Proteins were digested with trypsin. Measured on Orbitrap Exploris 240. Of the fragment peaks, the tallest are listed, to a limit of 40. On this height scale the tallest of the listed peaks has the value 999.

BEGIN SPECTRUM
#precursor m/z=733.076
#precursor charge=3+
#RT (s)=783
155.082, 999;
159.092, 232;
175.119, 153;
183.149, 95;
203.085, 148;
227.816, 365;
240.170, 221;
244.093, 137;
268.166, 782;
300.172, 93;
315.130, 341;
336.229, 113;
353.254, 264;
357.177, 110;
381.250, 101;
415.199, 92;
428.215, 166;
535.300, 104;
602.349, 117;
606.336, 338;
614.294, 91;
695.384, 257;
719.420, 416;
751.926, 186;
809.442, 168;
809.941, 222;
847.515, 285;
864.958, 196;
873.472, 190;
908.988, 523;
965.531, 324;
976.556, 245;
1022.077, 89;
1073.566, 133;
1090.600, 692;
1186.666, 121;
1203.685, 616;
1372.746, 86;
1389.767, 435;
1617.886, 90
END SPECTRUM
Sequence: GPLLAQDLWLNEKLANFVR, probability 0.99
Theoretical neutral mass: 2196.2055 Da | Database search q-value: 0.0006 | Neutral mass: 2196.206 Da
Fragment ions: 175.12 (y_1) | 535.30 (y_4) | 606.34 (y_5) | 719.42 (y_6) | 847.52 (y_7) | 976.56 (y_8) | 1090.60 (y_9) | 1203.69 (y_10) | 602.35 (y_10 2+) | 1389.77 (y_11) | 751.93 (y_12 2+) | 1617.89 (y_13) | 809.44 (y_13 2+) | 873.47 (y_14 2+) | 908.99 (y_15 2+) | 965.53 (y_16 2+) | 1022.08 (y_17 2+) | 155.08 (b_2) | 268.17 (b_3) | 381.25 (b_4) | 1073.57 (y_9-NH3) | 1186.67 (y_10-NH3) | 1372.75 (y_11-NH3) | 864.96 (y_14-NH3 2+) | 240.17 (a_3) | 353.25 (a_4) | 244.09 (int QD) | 300.17 (int LW) | 315.13 (int AQD) | 357.18 (int QDL) | 415.20 (int DLW) | 428.22 (int LAQD) | 159.09 (W immonium) | 809.94 (y_13 2+ M+1)